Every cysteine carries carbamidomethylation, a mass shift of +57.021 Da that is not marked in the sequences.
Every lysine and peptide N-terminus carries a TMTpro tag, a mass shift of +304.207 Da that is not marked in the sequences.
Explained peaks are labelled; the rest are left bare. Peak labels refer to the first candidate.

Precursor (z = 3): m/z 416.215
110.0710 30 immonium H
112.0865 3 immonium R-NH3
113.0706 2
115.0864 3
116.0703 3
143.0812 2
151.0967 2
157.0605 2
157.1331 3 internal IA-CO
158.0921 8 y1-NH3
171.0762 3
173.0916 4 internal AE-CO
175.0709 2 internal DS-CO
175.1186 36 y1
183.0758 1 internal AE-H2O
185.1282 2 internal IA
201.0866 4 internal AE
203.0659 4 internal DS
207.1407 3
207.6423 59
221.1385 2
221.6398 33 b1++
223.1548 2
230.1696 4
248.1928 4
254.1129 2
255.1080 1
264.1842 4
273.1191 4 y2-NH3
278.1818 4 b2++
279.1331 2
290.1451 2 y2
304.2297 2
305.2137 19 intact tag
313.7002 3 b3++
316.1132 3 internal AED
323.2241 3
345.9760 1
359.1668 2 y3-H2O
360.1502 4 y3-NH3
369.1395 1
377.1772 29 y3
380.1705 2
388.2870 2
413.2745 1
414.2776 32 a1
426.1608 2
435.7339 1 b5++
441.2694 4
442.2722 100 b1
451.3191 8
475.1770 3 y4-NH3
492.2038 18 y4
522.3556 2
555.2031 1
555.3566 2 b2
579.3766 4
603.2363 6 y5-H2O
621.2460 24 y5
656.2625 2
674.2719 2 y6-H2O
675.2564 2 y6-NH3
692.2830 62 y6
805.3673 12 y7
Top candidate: HIAEDSDR, secure
Mods: only the fixed ones
Elemental formula: C45[13C]7H84N14[15N]2O19
Calculated mass: 1245.6274 Da
Share of listed intensity explained: 77%
Bonds covered: 7 of 7
Protein match: Tropomyosin beta chain (TPM2, P07951)
Residues: 153-160
Residues whose order the peaks leave open: none

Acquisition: Organism: Homo sapiens. The proteins underwent trypsin digestion. Instrument: Orbitrap Exploris 480; fragmentation: HCD.